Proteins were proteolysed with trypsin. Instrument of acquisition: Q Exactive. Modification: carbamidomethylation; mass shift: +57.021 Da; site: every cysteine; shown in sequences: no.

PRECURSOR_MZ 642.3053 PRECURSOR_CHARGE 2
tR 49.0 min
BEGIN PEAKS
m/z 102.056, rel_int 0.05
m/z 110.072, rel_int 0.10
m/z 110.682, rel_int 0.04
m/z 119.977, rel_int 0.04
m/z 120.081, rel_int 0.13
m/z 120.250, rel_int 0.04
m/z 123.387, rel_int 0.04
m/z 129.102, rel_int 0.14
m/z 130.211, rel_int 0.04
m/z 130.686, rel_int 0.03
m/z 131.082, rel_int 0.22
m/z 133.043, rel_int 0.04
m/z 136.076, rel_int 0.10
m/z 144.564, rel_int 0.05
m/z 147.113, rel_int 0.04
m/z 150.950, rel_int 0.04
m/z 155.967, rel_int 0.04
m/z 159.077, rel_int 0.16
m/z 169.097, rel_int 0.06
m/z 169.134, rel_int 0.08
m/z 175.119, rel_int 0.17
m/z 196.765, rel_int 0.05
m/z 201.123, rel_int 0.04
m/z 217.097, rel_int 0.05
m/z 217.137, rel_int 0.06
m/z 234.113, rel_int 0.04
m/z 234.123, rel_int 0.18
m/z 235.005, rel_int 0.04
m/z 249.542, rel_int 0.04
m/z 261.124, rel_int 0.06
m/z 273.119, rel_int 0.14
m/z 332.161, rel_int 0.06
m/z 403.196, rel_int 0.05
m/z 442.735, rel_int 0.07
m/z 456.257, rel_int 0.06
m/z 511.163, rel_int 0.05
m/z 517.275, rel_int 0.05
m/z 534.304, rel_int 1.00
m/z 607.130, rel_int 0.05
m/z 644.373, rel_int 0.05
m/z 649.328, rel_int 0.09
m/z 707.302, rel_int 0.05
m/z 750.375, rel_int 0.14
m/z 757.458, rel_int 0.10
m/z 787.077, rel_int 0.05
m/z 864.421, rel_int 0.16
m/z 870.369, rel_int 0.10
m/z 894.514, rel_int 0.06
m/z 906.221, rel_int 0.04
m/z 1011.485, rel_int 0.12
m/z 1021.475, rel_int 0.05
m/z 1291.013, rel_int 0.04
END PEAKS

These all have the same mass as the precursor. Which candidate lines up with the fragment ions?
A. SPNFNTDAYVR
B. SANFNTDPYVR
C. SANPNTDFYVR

Chosen: B (SANFNTDPYVR). Matching the b and y ions to the spectrum gives 1 for A, 8 for B and 4 for C.

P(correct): 99%
Matched peaks: {"imm(F)": 120.081, "a2": 131.082, "imm(Y)": 136.076, "b2": 159.077, "y1": 175.119, "internal-PY": 261.124, "b3": 273.119, "y4-17": 517.275, "y4": 534.304, "y5": 649.328, "y6": 750.375, "y7": 864.421, "y8": 1011.485}